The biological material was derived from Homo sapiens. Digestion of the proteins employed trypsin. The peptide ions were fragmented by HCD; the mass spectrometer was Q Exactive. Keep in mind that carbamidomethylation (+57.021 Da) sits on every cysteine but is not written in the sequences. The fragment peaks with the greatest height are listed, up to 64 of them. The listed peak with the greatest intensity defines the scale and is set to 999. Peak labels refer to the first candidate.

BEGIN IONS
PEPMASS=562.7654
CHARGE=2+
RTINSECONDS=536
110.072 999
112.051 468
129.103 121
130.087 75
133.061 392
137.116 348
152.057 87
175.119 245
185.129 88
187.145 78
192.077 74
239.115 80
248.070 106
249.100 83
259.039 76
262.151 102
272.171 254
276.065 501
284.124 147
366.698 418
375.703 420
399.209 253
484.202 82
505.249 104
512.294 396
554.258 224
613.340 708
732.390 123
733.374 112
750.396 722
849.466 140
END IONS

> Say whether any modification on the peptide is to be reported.
No, nothing to report.

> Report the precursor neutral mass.
Result 1123.516 Da; calc: (m/z − 1.00728) × 2.

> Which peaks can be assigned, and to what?
| m/z | ion |
|---|---|
| 175.119 | y1 +R |
| 262.151 | y2 +S |
| 399.209 | y3 +H |
| 512.294 | y4 +L |
| 613.340 | y5 +T |
| 750.396 | y6 +H |
| 375.703 | y6^2 |
| 849.466 | y7 +V |
| 505.249 | y8^2 +C |
| 276.065 | b2 +DC |
| 732.390 | y6-H2O |
| 733.374 | y6-NH3 |
| 366.698 | y6-H2O^2 |
| 248.070 | a2 |
| 554.258 | parent-NH3^2 |
| 239.115 | HT internal |
| 110.072 | H immonium |

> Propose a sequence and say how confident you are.
DCVHTLHSR (0.99)

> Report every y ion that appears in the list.
y1, y2, y3, y4, y5, y6, y7 and y8.

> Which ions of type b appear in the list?
b2.

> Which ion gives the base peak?
m/z 110.072 corresponds to H immonium, i.e. the immonium ion of histidine.